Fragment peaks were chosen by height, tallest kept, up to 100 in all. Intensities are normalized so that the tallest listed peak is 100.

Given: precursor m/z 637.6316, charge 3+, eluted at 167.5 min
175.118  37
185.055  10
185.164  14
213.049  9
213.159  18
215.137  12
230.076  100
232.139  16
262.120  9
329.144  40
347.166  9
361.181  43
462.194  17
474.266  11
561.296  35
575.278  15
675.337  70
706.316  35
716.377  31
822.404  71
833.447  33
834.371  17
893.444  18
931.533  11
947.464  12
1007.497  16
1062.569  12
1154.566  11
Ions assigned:
- y1 +R, 175.118
- y3 +GE, 361.181
- y4 +I, 474.266
- y5 +S, 561.296
- y6 +N, 675.337
- y7 +F, 822.404
- y8 +A, 893.444
- y9 +N, 1007.497
- y10 +F, 1154.566
- b2 +DN, 230.076
- b3 +V, 329.144
- b2-17, 213.049
- VL-28 internal, 185.164
- VL internal, 213.159
- FN internal, 262.120
Best hit: DNVLEDAFNAFNSIGER (firm)
Formula: C82H123N23O30
Calculated mass: 1909.8806 Da
Mass error: -4.0 ppm
Explained intensity: 69%
Bonds covered: 11 of 16
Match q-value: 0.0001
Observed mass: 1909.873 Da
Stretches of unproven order: D1-N2, L4-A7, G15-E16

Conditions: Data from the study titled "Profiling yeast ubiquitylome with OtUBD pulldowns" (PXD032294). The sample was prepared from Saccharomyces cerevisiae. The sample: material: whole cell lysate, affinity pulldown eluate; medium: YPD; time: mid-exponential phase. Peptides were generated by digestion with trypsin. What were the spectra measured on? Q Exactive.